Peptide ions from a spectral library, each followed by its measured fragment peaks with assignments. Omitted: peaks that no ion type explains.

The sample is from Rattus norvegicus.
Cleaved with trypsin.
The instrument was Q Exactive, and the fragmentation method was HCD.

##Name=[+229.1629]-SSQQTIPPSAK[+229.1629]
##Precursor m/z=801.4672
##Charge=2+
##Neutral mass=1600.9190
(230.169 34.2) [tag ion]
(317.200 5.3) [b1]
(376.274 17.3) [y1]
(404.233 4.1) [b2]
(447.313 6.0) [y2]
(504.297 4.5) [a3]
(532.290 4.3) [b3]
(534.344 7.1) [y3]
(631.395 25.1) [y4]
(632.355 4.7) [a4]
(660.351 31.3) [b4]
(728.448 100.0) [y5]
(733.404 13.7) [a5]
(743.387 13.8) [b5-H2O]
(761.397 53.8) [b5]
(846.488 10.0) [a6]
(856.469 4.6) [b6-H2O]
(874.480 17.8) [b6]
END
Reliability: 99%

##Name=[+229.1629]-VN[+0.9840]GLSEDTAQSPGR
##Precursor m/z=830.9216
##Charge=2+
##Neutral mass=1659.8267
(158.092 3.6) [y1-NH3]
(175.119 5.3) [y1]
(230.170 47.8) [tag ion]
(301.243 24.4) [a1]
(312.166 16.2) [y3-NH3]
(329.193 12.6) [y3]
(329.238 27.0) [b1]
(416.224 4.2) [y4]
(444.265 100.0) [b2]
(716.367 30.2) [y7]
(814.368 3.2) [y8-NH3]
(821.922 3.7) [precursor-H2O^2]
(945.468 13.3) [b7]
(1047.465 3.1) [y10]
(1199.562 4.4) [y12-H2O]
(1217.575 68.8) [y12]
(1332.605 26.9) [y13]
END
Reliability: 99%

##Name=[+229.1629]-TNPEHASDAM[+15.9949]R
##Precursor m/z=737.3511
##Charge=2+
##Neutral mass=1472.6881
(110.071 7.9) [H immonium]
(112.087 1.9) [R-NH3 immonium]
(158.092 1.8) [y1-NH3]
(175.119 11.4) [y1]
(230.170 20.3) [tag ion]
(258.155 2.0) [y2-CH4SO]
(303.221 6.8) [a1]
(329.193 32.8) [y3-CH4SO]
(331.217 14.4) [b1]
(393.190 4.6) [y3]
(404.711 9.6) [b5^2]
(411.161 1.6) [internal HASD]
(417.265 6.5) [a2]
(427.251 2.2) [b2-H2O]
(440.230 2.0) [b6^2]
(445.259 22.5) [b2]
(483.746 1.5) [b7^2]
(531.250 1.7) [y5-CH4SO]
(532.254 2.2) [b8-H2O^2]
(541.259 9.9) [b8^2]
(576.779 2.3) [b9^2]
(602.288 7.2) [y6-CH4SO]
(637.257 3.4) [internal PEHASD]
(643.360 7.6) [a4]
(671.355 23.2) [b4]
(705.351 100.0) [precursor-CH4SO^2]
(739.348 14.5) [y7-CH4SO]
(780.419 10.8) [a5]
(808.417 10.8) [b5]
(879.451 3.9) [b6]
(965.442 23.7) [y9-CH4SO]
(1029.449 1.5) [y9]
(1053.516 6.3) [a8]
(1079.487 11.1) [y10-CH4SO]
(1081.507 14.9) [b8]
(1152.548 2.0) [b9]
END
Reliability: 99%

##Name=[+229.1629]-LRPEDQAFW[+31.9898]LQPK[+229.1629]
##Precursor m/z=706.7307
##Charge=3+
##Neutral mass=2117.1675
(101.071 7.5) [Q immonium]
(120.081 20.2) [F immonium]
(230.170 33.0) [tag ion]
(237.168 8.8) [y2^2]
(363.229 4.3) [b4^2]
(366.144 3.8) [internal FW[+31.9898]]
(376.275 26.8) [y1]
(420.742 35.8) [b5^2]
(473.328 100.0) [y2]
(482.329 5.3) [b2-NH3]
(484.772 11.3) [b6^2]
(520.290 11.0) [b7^2]
(583.377 3.9) [y3-H2O]
(584.358 11.6) [y3-NH3]
(593.826 9.0) [b8^2]
(594.326 11.1) [b8^2 iso1]
(601.387 3.9) [y3]
(688.862 9.8) [y9-NH3^2]
(702.859 20.2) [b9^2]
(714.470 5.9) [y4]
(759.400 3.9) [b10^2]
(759.902 7.0) [b10^2 iso1]
(840.477 13.8) [b5]
(915.515 4.4) [y5-NH3]
(968.532 4.3) [b6]
(1011.574 4.7) [a7]
(1012.581 5.3) [a7 iso1]
(1039.572 6.6) [b7]
(1186.643 4.0) [b8]
(1404.701 3.7) [b9]
END
Reliability: 90%

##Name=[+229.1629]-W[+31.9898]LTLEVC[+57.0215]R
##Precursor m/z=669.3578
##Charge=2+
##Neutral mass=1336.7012
(102.055 10.9) [E immonium]
(112.087 11.4) [R-NH3 immonium]
(133.043 19.7) [C(cam) immonium]
(158.092 16.2) [y1-NH3]
(175.119 71.6) [y1]
(215.139 6.1) [internal LT]
(230.170 37.7) [tag ion]
(243.134 5.9) [internal LE]
(260.106 8.1) [internal VC[+57.0215]]
(318.123 40.1) [y2-NH3]
(335.149 11.5) [y2]
(344.181 5.6) [internal TLE]
(417.191 10.7) [y3-NH3]
(420.244 18.2) [a1]
(434.217 38.8) [y3]
(448.239 42.7) [b1]
(533.328 14.8) [a2]
(561.323 21.4) [b2]
(563.260 7.6) [y4]
(634.375 5.7) [a3]
(644.360 10.8) [b3-H2O]
(660.352 5.4) [precursor-H2O^2]
(662.370 54.4) [b3]
(676.343 11.5) [y5]
(747.458 8.1) [a4]
(757.443 7.8) [b4-H2O]
(775.454 43.9) [b4]
(777.391 20.1) [y6]
(876.501 16.4) [a5]
(890.475 23.0) [y7]
(904.496 100.0) [b5]
(975.570 5.2) [a6]
(1003.564 20.6) [b6]
END
Reliability: 90%